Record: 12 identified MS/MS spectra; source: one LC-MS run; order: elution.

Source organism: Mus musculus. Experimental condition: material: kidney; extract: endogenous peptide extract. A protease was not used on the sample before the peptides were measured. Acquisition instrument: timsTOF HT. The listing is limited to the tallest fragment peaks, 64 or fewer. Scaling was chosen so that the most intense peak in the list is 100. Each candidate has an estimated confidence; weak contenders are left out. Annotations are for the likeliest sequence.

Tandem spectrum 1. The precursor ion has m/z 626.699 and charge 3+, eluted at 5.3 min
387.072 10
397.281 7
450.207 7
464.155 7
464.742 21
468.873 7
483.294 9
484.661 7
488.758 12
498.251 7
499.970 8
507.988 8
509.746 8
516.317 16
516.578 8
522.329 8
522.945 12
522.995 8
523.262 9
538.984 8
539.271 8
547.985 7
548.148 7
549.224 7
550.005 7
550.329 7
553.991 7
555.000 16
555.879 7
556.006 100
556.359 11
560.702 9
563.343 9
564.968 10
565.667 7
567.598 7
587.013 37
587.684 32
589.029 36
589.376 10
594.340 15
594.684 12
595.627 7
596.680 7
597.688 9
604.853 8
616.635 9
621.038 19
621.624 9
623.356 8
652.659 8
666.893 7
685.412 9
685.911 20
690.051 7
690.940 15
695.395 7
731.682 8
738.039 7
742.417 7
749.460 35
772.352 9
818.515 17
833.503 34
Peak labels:
ion	m/z
y8	818.515
y10 2+ +PK	522.329
y14 2+	685.412
y15 2+ +K	749.460
y17 2+ +PA	833.503
y17 3+	556.006
b13 2+	623.356
Best hit: PDPAKSAPAPKKGSKKAVT, probability 0.90
Chemical formula: C83H144N24O25
Monoisotopic mass: 1877.0734 Da
Matched intensity: 26%

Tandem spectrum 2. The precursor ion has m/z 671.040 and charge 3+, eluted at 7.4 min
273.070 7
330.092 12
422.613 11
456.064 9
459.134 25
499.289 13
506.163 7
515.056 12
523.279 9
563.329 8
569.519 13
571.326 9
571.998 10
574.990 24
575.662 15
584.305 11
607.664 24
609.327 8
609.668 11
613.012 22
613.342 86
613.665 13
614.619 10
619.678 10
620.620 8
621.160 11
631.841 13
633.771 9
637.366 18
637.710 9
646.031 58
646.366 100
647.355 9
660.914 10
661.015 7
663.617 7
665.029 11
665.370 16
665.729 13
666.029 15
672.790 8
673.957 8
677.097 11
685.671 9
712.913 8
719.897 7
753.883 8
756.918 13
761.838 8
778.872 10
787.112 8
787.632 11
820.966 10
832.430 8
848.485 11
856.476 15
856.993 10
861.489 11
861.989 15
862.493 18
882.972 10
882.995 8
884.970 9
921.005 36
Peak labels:
ion	m/z
y13 2+	756.918
y14 2+ +K	820.966
y15 2+ +A	856.476
y15 3+	571.326
y16 2+ +E	921.005
b5	499.289
b15 2+	861.989
precursor-H2O 3+	665.029
precursor-NH3 3+	665.370
b15 2+ isotope	862.493
Best hit: AVEAKKTYVRDKPHVNVG, probability 0.90
Chemical formula: C89H147N27O26
Monoisotopic mass: 2010.1011 Da
Matched intensity: 16%
Protein: Elongation factor Tu, mitochondrial (Tufm, Q8BFR5)
Species: Mus musculus

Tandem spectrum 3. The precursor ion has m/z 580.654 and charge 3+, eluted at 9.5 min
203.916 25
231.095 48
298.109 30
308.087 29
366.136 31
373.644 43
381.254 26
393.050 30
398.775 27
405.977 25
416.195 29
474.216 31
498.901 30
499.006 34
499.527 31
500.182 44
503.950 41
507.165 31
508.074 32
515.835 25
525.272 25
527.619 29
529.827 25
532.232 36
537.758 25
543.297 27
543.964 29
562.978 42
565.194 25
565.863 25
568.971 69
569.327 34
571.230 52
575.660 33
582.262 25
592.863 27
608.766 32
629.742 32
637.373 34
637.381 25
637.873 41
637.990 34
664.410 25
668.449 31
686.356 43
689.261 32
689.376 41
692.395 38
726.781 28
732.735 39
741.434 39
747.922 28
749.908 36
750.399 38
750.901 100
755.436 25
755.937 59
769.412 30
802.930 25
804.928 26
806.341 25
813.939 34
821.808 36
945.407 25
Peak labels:
ion	m/z
y2 +PD	231.095
y5 +DVH	582.262
y13 2+	749.908
y14 2+ +Q	813.939
b6	668.449
b7 2+ +K	398.775
b11 2+	637.373
b13 2+ +VH	755.436
y14-H2O 2+	804.928
b11 2+ isotope	637.873
Best hit: IQKKAVKNFTDVHPD, probability 0.90
Chemical formula: C78H126N22O23
Monoisotopic mass: 1738.9366 Da
Matched intensity: 15%
Protein: Catalase (Cat, P24270)
Species: Mus musculus

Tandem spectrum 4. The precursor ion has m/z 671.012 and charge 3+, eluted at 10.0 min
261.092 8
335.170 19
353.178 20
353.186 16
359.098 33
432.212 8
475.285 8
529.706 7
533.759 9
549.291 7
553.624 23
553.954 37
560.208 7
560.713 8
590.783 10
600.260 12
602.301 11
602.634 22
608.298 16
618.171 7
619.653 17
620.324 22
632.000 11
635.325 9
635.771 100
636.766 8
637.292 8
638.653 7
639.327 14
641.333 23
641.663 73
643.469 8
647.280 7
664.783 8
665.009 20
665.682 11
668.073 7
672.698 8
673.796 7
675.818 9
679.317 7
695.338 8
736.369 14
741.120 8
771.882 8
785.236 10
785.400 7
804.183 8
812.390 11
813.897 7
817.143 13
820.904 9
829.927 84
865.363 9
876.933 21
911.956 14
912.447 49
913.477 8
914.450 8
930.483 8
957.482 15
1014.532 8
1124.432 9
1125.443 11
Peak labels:
ion	m/z
y5	475.285
y18 2+	829.927
y20 3+ +PT	619.653
y21 2+ +G	957.482
b4	353.186
b8	695.338
b18 2+	812.390
b20 2+ +KA	911.956
b4-H2O	335.170
precursor-H2O 3+	665.009
Best hit: PGPTPSGTNVGSSGRSPSKAVA, probability 0.90
Chemical formula: C83H139N27O31
Monoisotopic mass: 2010.0130 Da
Matched intensity: 21%
Protein: Protein transport protein Sec61 subunit beta (Sec61b, Q9CQS8)
Species: Mus musculus

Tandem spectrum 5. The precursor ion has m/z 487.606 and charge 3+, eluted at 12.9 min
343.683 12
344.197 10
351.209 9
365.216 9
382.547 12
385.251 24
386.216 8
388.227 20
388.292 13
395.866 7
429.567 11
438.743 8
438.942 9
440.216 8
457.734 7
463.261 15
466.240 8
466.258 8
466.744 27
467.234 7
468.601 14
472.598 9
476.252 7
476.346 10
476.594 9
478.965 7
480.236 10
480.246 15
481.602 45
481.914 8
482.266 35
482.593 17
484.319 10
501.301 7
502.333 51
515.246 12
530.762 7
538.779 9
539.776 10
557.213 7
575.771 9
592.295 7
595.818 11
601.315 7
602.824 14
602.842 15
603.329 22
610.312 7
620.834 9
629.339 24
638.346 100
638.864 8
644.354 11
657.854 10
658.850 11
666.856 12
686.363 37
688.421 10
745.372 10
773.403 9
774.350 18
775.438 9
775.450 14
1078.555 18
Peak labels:
ion	m/z
y3 +KLK	388.292
y4 +N	502.333
y5 +W	688.421
y6 +S	775.450
y6 2+	388.227
y8 2+ +WD	538.779
y9 2+ +K	602.824
y10 2+ +A	638.346
y11 3+ +K	468.601
b4	385.251
b6 +WD	686.363
b6 2+	343.683
b7 +S	773.403
b8 2+ +W	480.236
b10 2+ +NK	601.315
b11 2+ +L	657.854
y10-H2O 2+	629.339
b10-H2O 2+	592.295
precursor-H2O 3+	481.602
int(AKW)	386.216
Best hit: GKAKWDSWNKLK, probability 0.99
Chemical formula: C68H105N19O17
Monoisotopic mass: 1459.7936 Da
Matched intensity: 47%
Protein: Acyl-CoA-binding protein (Dbi, P31786)
Species: Mus musculus

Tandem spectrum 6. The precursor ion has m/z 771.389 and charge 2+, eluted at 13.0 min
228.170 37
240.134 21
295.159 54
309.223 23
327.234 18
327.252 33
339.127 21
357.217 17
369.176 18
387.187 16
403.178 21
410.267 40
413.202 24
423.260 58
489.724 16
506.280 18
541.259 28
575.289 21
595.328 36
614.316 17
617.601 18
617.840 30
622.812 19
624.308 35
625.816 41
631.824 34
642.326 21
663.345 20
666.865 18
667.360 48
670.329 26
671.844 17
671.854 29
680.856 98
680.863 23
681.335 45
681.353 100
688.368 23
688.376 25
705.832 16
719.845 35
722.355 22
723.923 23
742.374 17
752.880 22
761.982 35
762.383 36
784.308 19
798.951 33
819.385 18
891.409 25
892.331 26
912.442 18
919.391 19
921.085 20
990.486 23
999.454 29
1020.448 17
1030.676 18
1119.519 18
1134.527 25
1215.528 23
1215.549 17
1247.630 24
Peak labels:
ion	m/z
y3 +KLY	423.260
y5 +EE	681.353
y8 +GSS	912.442
y9 +S	999.454
y11 +TD	1215.528
b2 +VK	228.170
b3 +V	327.234
b10	990.486
b11 +E	1119.519
b12 +K	1247.630
b12 2+	624.308
b13 2+ +L	680.856
y5-H2O	663.345
b3-H2O	309.223
b7-NH3	670.329
b13-H2O 2+	671.844
precursor-H2O 2+	762.383
int(EEK-H2O)	369.176
int(EEK)	387.187
Best hit: VKVTDSGSSEEKLY, probability 0.99
Chemical formula: C66H108N16O26
Monoisotopic mass: 1540.7621 Da
Matched intensity: 36%
Protein: Osteopontin (Spp1, P10923)
Species: Mus musculus

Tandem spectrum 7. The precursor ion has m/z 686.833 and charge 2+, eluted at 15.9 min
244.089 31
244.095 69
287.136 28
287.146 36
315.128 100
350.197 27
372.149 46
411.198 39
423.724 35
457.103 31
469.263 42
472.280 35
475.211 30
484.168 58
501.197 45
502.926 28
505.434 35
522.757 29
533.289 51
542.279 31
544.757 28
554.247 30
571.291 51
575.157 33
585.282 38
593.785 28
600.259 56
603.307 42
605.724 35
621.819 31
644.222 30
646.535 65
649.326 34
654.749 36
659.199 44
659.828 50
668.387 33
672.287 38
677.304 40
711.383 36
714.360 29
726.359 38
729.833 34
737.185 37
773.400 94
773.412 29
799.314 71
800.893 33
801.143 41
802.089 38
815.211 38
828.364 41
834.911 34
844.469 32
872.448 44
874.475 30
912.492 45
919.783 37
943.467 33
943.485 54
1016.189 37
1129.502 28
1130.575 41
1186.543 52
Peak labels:
ion	m/z
y7	773.400
b2 +NE	244.095
b3 +A	315.128
b4 +G	372.149
b5 +E	501.197
b6 +V	600.259
b8 +DL	828.364
b11 +EKT	1186.543
b11 2+	593.785
b5-NH3	484.168
a3	287.136
Best hit: NEAGEVDLEKTPA, probability 0.99
Chemical formula: C57H93N15O24
Monoisotopic mass: 1371.6518 Da
Matched intensity: 24%

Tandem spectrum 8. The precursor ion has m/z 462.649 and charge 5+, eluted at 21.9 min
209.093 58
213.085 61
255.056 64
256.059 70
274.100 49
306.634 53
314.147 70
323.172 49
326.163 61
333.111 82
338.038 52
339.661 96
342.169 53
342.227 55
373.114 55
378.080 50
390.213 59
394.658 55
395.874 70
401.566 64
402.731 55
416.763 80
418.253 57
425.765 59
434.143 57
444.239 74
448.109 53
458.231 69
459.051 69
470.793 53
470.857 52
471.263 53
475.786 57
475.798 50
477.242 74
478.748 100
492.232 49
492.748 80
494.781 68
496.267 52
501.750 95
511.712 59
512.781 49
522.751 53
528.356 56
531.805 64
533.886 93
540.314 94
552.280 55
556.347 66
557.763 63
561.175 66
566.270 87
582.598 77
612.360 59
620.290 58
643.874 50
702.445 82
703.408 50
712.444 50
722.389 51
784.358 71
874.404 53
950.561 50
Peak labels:
ion	m/z
y6	702.445
y8 +TF	950.561
y8 2+	475.786
y9 2+ +E	540.314
b8 2+	458.231
b9 2+ +S	501.750
b10 2+ +E	566.270
y9-NH3 2+	531.805
b7-H2O	784.358
b9-H2O 2+	492.748
b10-NH3 2+	557.763
precursor-H2O 5+	459.051
Best hit: KMSDKPDLSEVETFDKAKLK, probability 0.90
Chemical formula: C101H169N25O34S
Monoisotopic mass: 2308.1984 Da
Matched intensity: 22%
Protein: Thymosin beta 15b like (Tmsb15l, Q8C0W0)
Species: Mus musculus

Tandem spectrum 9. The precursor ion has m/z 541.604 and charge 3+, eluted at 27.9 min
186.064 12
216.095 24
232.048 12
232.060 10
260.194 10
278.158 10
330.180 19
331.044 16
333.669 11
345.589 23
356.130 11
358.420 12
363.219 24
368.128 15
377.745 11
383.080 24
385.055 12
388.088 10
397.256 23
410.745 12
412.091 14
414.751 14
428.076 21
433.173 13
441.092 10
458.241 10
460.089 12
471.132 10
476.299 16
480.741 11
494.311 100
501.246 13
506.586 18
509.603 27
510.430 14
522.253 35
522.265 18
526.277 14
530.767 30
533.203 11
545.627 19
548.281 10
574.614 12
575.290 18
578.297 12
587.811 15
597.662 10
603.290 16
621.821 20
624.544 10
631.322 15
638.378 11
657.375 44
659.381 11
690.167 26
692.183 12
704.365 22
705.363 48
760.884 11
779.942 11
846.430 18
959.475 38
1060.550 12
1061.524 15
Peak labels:
ion	m/z
y2 +KL	260.194
y3 +H	397.256
y4 +P	494.311
y5 +Y	657.375
y8 +NGM	959.475
y9 2+ +T	530.767
y12 2+ +FSL	704.365
b2 +SQ	216.095
y4-H2O	476.299
y9-NH3 2+	522.253
y10-H2O 2+	578.297
y11-H2O 2+	621.821
b4-NH3	433.173
int(YPHK)	526.277
Best hit: SQFSLTNGMYPHKL, probability 0.99
Chemical formula: C73H111N19O21S
Monoisotopic mass: 1621.7923 Da
Matched intensity: 35%
Protein: Large ribosomal subunit protein eL6 (Rpl6, P47911)
Species: Mus musculus

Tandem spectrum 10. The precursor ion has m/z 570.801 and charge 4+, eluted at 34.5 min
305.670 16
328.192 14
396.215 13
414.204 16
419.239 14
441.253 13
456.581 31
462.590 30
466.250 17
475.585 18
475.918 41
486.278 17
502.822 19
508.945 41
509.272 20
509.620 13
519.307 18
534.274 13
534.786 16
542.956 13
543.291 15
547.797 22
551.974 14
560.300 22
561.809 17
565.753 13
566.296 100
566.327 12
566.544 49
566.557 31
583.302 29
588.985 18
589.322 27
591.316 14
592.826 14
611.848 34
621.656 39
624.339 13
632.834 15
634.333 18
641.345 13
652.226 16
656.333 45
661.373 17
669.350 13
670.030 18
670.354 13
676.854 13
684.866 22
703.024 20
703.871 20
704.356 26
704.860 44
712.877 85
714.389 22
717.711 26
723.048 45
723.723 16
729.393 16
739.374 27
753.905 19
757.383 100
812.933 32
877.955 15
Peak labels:
ion	m/z
y3 +LMR	419.239
y4 +D	534.274
y6 2+ +TR	396.215
y9 2+ +FSR	591.316
y11 3+ +SV	456.581
y12 2+ +G	712.877
y12 3+	475.585
y14 2+ +TV	812.933
y19 3+	723.048
b4	414.204
b6 +LE	656.333
b7 +T	757.383
y8-NH3 2+	509.272
y12-H2O 2+	703.871
y12-NH3 2+	704.356
y13-NH3 2+	753.905
b7-H2O	739.374
a7	729.393
precursor-H2O 4+	566.296
precursor-NH3 4+	566.544
y12-NH3 2+ isotope	704.860
Best hit: [Acetyl]-AGSRLETVGSVFSRTRDLMR, probability 0.99
Chemical formula: C95H162N32O31S
Monoisotopic mass: 2279.1804 Da
Matched intensity: 47%
Protein: Small ribosomal subunit protein mS23 (Mrps23, Q8VE22)
Species: Mus musculus

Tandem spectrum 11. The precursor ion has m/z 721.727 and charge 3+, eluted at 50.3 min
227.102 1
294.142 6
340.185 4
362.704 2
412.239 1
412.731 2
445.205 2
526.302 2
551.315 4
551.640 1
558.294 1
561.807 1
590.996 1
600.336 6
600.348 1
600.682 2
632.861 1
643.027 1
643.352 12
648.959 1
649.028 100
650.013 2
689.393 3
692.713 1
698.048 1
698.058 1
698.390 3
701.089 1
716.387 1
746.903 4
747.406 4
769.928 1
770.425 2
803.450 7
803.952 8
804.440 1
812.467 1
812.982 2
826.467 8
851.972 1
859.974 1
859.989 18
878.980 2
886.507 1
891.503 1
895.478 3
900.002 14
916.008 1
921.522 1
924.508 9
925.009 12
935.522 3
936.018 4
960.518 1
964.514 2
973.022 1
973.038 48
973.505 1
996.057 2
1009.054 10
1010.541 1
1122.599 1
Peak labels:
ion	m/z
y2 +FQ	294.142
y7	895.478
y10 +GGL	1122.599
y10 2+	561.807
y12 2+ +RV	689.393
y13 2+ +D	746.903
y14 2+ +L	803.450
y15 2+ +L	859.989
y16 2+ +E	924.508
y17 2+ +P	973.038
y17 3+	649.028
y18 3+ +F	698.048
b4	445.205
b5 +L	558.294
b16 2+	878.980
b17 2+ +L	935.522
b18 2+ +F	1009.054
y16-NH3 2+	916.008
y17-NH3 2+	964.514
int(PEL)	340.185
y13 2+ isotope	747.406
y14 2+ isotope	803.952
y16 2+ isotope	925.009
b17 2+ isotope	936.018
Best hit: AFPELLDRVGGLGRFQLFQ, probability 0.99
Chemical formula: C101H155N27O26
Monoisotopic mass: 2162.1637 Da
Matched intensity: 74%
Protein: Solute carrier family 22 member 12 (Slc22a12, Q8CFZ5)
Species: Mus musculus

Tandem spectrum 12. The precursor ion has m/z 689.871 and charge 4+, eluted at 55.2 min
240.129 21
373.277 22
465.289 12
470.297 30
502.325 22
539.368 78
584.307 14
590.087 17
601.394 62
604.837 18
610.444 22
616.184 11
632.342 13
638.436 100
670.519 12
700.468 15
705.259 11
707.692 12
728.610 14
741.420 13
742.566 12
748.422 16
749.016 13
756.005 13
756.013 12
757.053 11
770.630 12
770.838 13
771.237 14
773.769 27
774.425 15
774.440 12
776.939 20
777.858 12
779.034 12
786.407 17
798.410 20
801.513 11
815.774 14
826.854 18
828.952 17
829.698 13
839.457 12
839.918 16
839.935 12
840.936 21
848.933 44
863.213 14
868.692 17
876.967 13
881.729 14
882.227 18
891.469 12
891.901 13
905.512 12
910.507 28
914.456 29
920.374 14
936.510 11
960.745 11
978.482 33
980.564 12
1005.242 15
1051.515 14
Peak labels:
ion	m/z
y3 +KLL	373.277
y4 +E	502.325
y5 +V	601.394
y6 +V	700.468
y7 +T	801.513
y8 2+ +Q	465.289
b5	539.368
b6 +V	638.436
b14 2+	798.410
b15 2+ +T	848.933
b16 2+ +M	914.456
b17 2+ +Q	978.482
y18-NH3 2+	1051.515
b15-H2O 2+	839.935
a6	610.444
int(VEKL)	470.297
Best hit: GRLLVVPMDGSHWFTMQTVVEKLL, probability 0.90
Chemical formula: C126H202N32O33S2
Monoisotopic mass: 2755.4553 Da
Matched intensity: 43%